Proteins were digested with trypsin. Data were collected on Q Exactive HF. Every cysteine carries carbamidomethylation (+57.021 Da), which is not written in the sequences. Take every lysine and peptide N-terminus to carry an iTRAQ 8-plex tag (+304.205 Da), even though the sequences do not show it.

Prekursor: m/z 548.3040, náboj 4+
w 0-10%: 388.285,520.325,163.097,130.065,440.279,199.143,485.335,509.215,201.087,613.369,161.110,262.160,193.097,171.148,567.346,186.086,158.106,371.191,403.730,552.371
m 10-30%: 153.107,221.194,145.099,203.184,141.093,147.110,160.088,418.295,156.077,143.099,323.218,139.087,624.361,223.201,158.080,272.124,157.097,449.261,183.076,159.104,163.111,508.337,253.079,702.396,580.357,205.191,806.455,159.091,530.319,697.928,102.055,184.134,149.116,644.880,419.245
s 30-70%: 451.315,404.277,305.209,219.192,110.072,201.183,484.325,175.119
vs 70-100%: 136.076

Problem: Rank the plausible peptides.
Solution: VYGYDENKEPIVR, 99%

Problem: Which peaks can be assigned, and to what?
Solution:
ion	m/z
immonium E	102.055
immonium Y	136.076
y1	175.119
b1	404.277
y4	484.325
b2	567.346
y7 2+	580.357
y5	613.369
b3	624.361
y8 2+	644.880
y9 2+	702.396

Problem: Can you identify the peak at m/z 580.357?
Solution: The peak at m/z 580.357 belongs to y7 2+, i.e. the last 7 residues (NKEPIVR), charge 2+.

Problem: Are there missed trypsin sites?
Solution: 1: after K8.

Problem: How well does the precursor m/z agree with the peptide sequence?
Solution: Calculation gives m/z 548.3058, hence an error of -3.3 ppm.